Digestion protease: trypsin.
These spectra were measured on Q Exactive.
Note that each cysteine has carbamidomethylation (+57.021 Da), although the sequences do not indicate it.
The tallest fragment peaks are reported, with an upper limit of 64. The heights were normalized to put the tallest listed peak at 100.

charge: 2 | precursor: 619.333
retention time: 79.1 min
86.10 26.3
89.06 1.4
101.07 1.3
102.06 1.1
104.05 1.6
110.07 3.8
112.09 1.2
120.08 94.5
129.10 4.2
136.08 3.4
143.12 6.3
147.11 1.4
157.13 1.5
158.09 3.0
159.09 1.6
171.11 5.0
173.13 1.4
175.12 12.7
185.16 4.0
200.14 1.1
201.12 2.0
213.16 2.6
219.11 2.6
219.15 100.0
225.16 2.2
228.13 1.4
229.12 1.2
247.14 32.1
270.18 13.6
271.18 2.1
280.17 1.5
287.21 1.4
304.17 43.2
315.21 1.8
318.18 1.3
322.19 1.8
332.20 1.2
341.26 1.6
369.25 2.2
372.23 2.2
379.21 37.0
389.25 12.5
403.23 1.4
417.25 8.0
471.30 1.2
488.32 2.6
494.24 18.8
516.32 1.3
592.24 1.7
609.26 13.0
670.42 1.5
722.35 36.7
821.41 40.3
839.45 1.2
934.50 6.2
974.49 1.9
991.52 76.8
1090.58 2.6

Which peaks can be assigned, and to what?
ion	m/z
Imm-L/I	86.10
Imm-R-NH3	112.09
Imm-F	120.08
int GL-CO	143.12
y1-NH3	158.09
int GL	171.11
y1	175.12
int LV-CO	185.16
int ID-CO	201.12
int LV	213.16
a2	219.15
int ID	229.12
b2	247.14
int VGL	270.18
b3	304.17
y2	322.19
int VGLV	369.25
y3	379.21
a4	389.25
b4	417.25
a5	488.32
y4	494.24
b5	516.32
y5-NH3	592.24
y5	609.26
y6	722.35
y7	821.41
y8	934.50
y9-NH3	974.49
y9	991.52
y10	1090.58

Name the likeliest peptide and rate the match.
FVGLVIDDGFR, 0.99

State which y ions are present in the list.
y1, y2, y3, y4, y5, y6, y7, y8, y9 and y10.